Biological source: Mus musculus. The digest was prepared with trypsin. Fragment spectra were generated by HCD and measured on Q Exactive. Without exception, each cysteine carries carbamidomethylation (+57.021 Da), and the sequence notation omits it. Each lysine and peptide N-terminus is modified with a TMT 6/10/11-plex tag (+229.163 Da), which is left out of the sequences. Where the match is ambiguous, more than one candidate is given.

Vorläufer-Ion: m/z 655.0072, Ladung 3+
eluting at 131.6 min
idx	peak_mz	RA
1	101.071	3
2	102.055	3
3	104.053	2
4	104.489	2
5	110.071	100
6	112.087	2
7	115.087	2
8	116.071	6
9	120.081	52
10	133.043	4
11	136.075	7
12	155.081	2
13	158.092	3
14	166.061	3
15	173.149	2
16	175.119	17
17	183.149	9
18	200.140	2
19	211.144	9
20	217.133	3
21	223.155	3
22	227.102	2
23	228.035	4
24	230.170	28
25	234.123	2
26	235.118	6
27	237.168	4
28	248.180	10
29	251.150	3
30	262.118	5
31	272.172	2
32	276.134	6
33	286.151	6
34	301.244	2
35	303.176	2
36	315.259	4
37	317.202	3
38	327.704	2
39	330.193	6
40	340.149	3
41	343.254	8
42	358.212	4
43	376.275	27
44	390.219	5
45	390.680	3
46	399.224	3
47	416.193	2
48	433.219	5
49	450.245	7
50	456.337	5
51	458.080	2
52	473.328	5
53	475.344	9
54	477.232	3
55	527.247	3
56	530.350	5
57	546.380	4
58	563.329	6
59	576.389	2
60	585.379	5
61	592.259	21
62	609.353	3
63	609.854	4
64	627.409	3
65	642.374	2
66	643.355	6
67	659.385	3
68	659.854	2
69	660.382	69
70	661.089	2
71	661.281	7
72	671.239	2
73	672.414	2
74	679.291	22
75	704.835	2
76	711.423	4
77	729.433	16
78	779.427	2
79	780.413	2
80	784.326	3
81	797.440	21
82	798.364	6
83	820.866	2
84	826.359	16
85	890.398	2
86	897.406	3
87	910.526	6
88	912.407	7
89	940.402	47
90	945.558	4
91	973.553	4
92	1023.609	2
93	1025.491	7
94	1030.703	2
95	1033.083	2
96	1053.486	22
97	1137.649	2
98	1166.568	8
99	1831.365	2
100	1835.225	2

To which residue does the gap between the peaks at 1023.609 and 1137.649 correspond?
Difference 114.040, in line with asparagine (N) (residue mass 114.043).

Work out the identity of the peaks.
[(175.119, "y1 +R"), (303.176, "y2 +Q"), (450.245, "y3 +F"), (563.329, "y4 +I"), (660.382, "y5 +P"), (797.440, "y6 +H"), (399.224, "y6^2+"), (910.526, "y7 +L"), (1023.609, "y8 +L"), (1137.649, "y9 +N"), (317.202, "b1 +S"), (477.232, "b2 +C"), (592.259, "b3 +D"), (679.291, "b4 +S"), (826.359, "b5 +F"), (940.402, "b6 +N"), (1053.486, "b7 +L"), (1166.568, "b8 +L"), (158.092, "y1-NH3"), (286.151, "y2-NH3"), (433.219, "y3-NH3"), (643.355, "y5-NH3"), (780.413, "y6-NH3"), (661.281, "b4-H2O"), (798.364, "a5"), (912.407, "a6"), (1025.491, "a7"), (183.149, "PI-CO internal"), (211.144, "PI internal"), (223.155, "LH-CO internal"), (234.123, "FN-CO internal"), (235.118, "HP internal"), (251.150, "LH internal"), (262.118, "FN internal"), (276.134, "FQ internal"), (358.212, "PIF internal"), (101.071, "Q immonium"), (110.071, "H immonium"), (112.087, "R-NH3 immonium"), (120.081, "F immonium"), (133.043, "C(cam) immonium"), (230.170, "cleaved tag")]

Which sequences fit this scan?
{"SCDSFNLLHPIFQR": 0.99}

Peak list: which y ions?
y1, y2, y3, y4, y5, y6, y7, y8 and y9.

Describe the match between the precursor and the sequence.
Error in ppm: +0.7 (calculated m/z 655.0068).

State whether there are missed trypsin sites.
Count: 0.

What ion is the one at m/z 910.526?
m/z 910.526 is labelled y7, which refers to the last 7 residues (LHPIFQR), charge 1+.